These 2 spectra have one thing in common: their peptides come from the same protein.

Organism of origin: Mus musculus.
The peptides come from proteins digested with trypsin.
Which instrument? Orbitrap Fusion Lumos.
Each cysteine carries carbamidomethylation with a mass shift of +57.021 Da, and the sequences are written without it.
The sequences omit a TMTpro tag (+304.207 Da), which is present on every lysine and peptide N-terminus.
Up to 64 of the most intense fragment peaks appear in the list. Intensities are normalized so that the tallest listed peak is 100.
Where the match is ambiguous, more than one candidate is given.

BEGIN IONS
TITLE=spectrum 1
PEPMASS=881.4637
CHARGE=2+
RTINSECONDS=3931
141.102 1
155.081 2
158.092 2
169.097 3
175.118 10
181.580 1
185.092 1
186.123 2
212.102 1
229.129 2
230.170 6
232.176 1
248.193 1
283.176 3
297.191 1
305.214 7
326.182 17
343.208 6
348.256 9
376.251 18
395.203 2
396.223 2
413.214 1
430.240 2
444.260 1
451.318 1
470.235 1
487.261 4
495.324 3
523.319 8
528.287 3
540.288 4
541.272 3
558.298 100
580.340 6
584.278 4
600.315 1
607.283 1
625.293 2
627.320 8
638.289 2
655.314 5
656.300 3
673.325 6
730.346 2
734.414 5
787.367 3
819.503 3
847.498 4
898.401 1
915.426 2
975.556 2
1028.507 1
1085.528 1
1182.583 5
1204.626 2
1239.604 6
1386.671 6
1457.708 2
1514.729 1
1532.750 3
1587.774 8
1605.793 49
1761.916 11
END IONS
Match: AFGPGLQGGN(deam)AGSPAR - almost certain, 99%
Fragment ions:
175.118,y1
343.208,y3
430.240,y4
487.261,y5
558.298,y6
673.325,y7
730.346,y8
787.367,y9
915.426,y10
1028.507,y11
1085.528,y12
1182.583,y13
1239.604,y14
1386.671,y15
376.251,b1
523.319,b2
580.340,b3
734.414,b5
847.498,b6
975.556,b7
1204.626,b10
158.092,y1-NH3
229.129,y2-NH3
326.182,y3-NH3
413.214,y4-NH3
470.235,y5-NH3
540.288,y6-H2O
541.272,y6-NH3
655.314,y7-H2O
656.300,y7-NH3
898.401,y10-NH3
348.256,a1
495.324,a2
819.503,a6
1761.916,precursor
141.102,int PA-CO
155.081,int GP
169.097,int PA
185.092,int SP
212.102,int GPG
396.223,int PGLQ
305.214,tag ion

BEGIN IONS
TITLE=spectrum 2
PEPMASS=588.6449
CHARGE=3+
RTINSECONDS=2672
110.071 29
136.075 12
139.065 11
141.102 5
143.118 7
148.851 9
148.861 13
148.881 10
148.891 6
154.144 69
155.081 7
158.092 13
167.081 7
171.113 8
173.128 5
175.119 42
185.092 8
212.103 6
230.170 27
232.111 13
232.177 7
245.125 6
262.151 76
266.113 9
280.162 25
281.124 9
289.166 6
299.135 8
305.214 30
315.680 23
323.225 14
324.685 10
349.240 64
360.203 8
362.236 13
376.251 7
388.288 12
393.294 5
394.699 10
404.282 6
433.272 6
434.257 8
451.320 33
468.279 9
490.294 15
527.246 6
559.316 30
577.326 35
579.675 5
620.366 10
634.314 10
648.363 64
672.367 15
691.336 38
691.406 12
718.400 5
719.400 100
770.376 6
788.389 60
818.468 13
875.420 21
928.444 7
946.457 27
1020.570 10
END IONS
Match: GQSAAVASPGGSIDSR - almost certain, 99%
Fragment ions:
175.119,y1
262.151,y2
634.314,y6
691.336,y7
788.389,y8
394.699,y8²⁺
875.420,y9
946.457,y10
362.236,b1
490.294,b2
577.326,b3
648.363,b4
719.400,b5
818.468,b6
158.092,y1-NH3
245.125,y2-NH3
770.376,y8-H2O
928.444,y10-H2O
559.316,b3-H2O
620.366,a4
691.406,a5
143.118,int AV-CO
155.081,int PG
167.081,int SP-H2O
171.113,int AV
185.092,int SP
212.103,int PGG
299.135,int SPGG
527.246,int PGGSID
305.214,tag ion

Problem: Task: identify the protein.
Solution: Filamin-A (Flna, Q8BTM8).